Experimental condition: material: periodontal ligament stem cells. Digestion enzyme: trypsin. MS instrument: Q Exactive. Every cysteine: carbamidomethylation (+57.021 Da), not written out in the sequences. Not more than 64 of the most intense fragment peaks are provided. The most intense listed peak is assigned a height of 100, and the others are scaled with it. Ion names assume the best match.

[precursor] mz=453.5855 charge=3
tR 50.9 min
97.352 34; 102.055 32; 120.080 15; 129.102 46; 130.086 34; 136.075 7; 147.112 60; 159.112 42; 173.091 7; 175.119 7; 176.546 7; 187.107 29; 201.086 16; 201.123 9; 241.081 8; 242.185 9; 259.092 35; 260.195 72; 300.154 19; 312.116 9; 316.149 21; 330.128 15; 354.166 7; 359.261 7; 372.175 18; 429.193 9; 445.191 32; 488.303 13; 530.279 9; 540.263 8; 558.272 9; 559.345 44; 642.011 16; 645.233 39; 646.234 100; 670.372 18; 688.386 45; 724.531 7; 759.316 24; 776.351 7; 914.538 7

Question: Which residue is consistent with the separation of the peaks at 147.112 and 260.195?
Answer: Between the peaks lies a gap of 113.083, matching leucine or isoleucine (L/I), for which the residue mass is 113.084.

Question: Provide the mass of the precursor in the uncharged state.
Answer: 1357.735 Da; that is (m/z − 1.00728) times 3.

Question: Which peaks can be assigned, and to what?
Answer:
147.11 → y(1) +K
260.20 → y(2) +L
359.26 → y(3) +V
488.30 → y(4) +E
559.35 → y(5) +A
688.39 → y(6) +E
914.54 → y(8) +LL
187.11 → b(2) +SV
316.15 → b(3) +E
445.19 → b(4) +E
558.27 → b(5) +L
129.10 → y(1)-18
130.09 → y(1)-17
242.19 → y(2)-18
670.37 → y(6)-18
540.26 → b(5)-18
159.11 → a(2)
530.28 → a(5)
173.09 → internal EA-28
201.09 → internal EA
241.08 → internal EE-18
259.09 → internal EE
300.15 → internal AEV
312.12 → internal EAE-18
330.13 → internal EAE
354.17 → internal EEL-18
372.18 → internal EEL
429.19 → internal EAEV
102.06 → imm E

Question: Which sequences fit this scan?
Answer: SVEELLEAEVLK (prob. 99%)

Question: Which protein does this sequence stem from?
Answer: Kinectin 1 (KTN1, A0A8P0P9Z4), residues 951 to 962; the same sequence is also encoded elsewhere (other genes: 10).

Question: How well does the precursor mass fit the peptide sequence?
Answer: The theoretical value, m/z 453.5853, yields a relative error of +0.4 ppm.

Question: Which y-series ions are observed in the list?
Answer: y1, y2, y3, y4, y5, y6 and y8.

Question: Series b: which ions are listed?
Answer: b2, b3, b4 and b5.